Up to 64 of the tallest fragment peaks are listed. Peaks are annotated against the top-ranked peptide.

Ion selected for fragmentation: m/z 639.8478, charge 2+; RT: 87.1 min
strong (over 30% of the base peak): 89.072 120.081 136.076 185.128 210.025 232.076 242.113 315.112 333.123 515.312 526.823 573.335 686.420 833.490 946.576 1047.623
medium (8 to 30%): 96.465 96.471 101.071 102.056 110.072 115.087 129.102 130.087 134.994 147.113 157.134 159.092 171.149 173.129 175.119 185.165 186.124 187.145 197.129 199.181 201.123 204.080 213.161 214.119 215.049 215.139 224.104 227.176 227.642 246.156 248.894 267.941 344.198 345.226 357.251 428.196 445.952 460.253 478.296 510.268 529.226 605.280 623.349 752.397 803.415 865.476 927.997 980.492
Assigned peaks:
175.119 y1
246.156 y2
345.226 y3
460.253 y4
573.335 y5
686.420 y6
833.490 y7
946.576 y8
1047.623 y9
232.076 b2
333.123 b3
515.312 y9-H2O^2+
315.112 b3-H2O
428.196 b4-H2O
204.080 a2
187.145 internal TL-CO
197.129 internal TL-H2O
199.181 internal LL-CO
215.139 internal TL
227.176 internal LL
120.081 imm. F
Sequences that fit:
- AC[Carbamidomethyl]TLFLLDVAR | secure
Modified residues: carbamidomethylation on C2 | Monoisotopic mass: 1277.6802 Da | Precursor error: +0.7 ppm | Intensity explained: 50% | Cleavages seen: 9 of 10 | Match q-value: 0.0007 | Neutral mass: 1277.681 Da | Stretches of unproven order: A1-C2

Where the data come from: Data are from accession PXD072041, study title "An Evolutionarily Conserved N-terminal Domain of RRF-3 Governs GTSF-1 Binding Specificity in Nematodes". Species listed for the study: Caenorhabditis briggsae and Pristionchus pacificus. Conditions of this sample: material: whole animals (gravid adults); genotype: wild type; treatment: IgG control (rabbit IgG); time: adult; extract: immunoprecipitation. The proteins underwent trypsin digestion. Note that the data were acquired on Q Exactive Plus with HCD fragmentation.